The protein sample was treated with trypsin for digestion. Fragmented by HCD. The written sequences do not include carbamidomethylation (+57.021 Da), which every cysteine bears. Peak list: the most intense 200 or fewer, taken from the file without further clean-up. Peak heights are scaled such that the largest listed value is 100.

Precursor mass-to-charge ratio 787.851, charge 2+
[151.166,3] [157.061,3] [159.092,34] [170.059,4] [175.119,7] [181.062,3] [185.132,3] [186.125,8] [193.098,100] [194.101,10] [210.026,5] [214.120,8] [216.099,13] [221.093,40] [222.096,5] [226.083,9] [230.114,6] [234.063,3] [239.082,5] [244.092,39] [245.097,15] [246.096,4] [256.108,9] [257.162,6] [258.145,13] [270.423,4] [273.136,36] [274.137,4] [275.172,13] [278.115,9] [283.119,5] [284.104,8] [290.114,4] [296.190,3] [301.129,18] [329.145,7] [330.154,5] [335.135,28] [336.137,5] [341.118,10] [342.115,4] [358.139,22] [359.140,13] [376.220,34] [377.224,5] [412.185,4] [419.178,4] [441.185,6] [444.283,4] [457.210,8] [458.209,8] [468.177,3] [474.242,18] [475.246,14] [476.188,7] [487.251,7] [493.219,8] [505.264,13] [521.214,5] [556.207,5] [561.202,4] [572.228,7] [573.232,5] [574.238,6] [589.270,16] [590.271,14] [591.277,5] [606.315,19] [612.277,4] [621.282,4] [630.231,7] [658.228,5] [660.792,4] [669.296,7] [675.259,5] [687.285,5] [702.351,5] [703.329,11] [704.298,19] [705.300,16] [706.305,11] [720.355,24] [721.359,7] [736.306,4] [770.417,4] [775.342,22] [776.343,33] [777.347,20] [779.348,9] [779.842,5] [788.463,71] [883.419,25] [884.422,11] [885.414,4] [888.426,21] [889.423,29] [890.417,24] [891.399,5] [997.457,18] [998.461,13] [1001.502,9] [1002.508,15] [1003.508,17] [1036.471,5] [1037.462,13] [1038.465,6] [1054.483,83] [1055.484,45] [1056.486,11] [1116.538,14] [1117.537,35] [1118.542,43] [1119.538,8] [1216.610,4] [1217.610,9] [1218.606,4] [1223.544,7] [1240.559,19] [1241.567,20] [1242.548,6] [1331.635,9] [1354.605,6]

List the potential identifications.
{"GYNWGNYNTETQK": "99%"}

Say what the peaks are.
159.092 [immonium W]; 193.098 [a2]; 194.101 [a2+i]; 216.099 [NT internal]; 221.093 [b2]; 222.096 [b2+i]; 230.114 [TQ internal]; 257.162 [y2-H2O]; 258.145 [y2-NH3]; 273.136 [NW-CO internal]; 274.137 [NW-CO internal+i]; 275.172 [y2]; 278.115 [YN internal]; 301.129 [NW internal]; 335.135 [b3]; 336.137 [b3+i]; 376.220 [y3]; 377.224 [y3+i]; 487.251 [y4-H2O]; 493.219 [a4]; 505.264 [y4]; 521.214 [b4]; 606.315 [y5]; 612.277 [y10-NH3²⁺]; 669.296 [y11-NH3²⁺]; 675.259 [b6-NH3]; 702.351 [y6-H2O]; 703.329 [y6-NH3]; 720.355 [y6]; 721.359 [y6+i]; 883.419 [y7]; 884.422 [y7+i]; 997.457 [y8]; 998.461 [y8+i]; 1036.471 [y9-H2O]; 1037.462 [y9-NH3]; 1038.465 [y9-NH3+i]; 1054.483 [y9]; 1055.484 [y9+i]; 1056.486 [y9+2i]; 1223.544 [y10-NH3]; 1240.559 [y10]; 1241.567 [y10+i]; 1354.605 [y11]
Likely interfering peptide: NENVDIIANDQGNR, 2+, precursor 786.38. Ions: 175.119 [y1]; 244.092 [b2]; 358.139 [b3]; 474.242 [y4]; 572.228 [b5]; 589.270 [y5]